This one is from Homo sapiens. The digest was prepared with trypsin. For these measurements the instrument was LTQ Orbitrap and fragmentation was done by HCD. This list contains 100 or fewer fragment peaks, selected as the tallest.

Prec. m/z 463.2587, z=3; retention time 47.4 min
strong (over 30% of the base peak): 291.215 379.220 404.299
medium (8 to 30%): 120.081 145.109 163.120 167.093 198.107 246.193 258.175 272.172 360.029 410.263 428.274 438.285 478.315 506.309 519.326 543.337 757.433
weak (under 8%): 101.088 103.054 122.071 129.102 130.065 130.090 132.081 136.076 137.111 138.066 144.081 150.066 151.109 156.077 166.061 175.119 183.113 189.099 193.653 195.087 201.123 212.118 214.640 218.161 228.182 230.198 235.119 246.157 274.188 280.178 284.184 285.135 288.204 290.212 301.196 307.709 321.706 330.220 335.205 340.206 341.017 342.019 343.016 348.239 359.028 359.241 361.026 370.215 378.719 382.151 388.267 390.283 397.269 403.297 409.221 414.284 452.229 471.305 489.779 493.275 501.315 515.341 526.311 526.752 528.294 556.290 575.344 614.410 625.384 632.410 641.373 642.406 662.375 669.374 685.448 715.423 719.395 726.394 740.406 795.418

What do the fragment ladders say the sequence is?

Given a precursor m/z of 463.2587 and a charge of 3+, the neutral mass equals 1386.754 Da.

y-ion series, C-terminus onward, starting at 19.018 (water plus a proton):
y1 291.215: +272.197 = K(+144.10)
y2 428.274: +137.059 = H
y3 575.344: +147.070 = F
y4 662.375: +87.031 = S
y5 719.395: +57.020 = G
Difference between MH+ and the last y ion: 668.37 = a stretch that the mass alone does not identify

b series (read from the N-terminus; start 1.007, a proton):
b1 246.157: +245.150 = T with the terminal +144.10
b2 359.241: +113.084 = L/I
b3 506.309: +147.068 = F
b4 669.374: +163.065 = Y
b5 726.394: +57.020 = G

Result: [iTRAQ4plex]-TLFYGSFHK[iTRAQ4plex], 1386.754 Da (calculated). Caveat: nothing in these steps tells L from I.

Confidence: secure
Explained peaks: F immonium (120.081) | Y immonium (136.076) | intact tag (145.109) | y2++ (214.640) | a1 (218.161) | b1 (246.157) | y1-NH3 (274.188) | y1 (291.215) | b2 (359.241) | y2-H2O (410.263) | y2 (428.274) | a3 (478.315) | b3 (506.309) | y3 (575.344) | y4 (662.375) | b4 (669.374) | y5 (719.395) | b5 (726.394) | b6-H2O (795.418)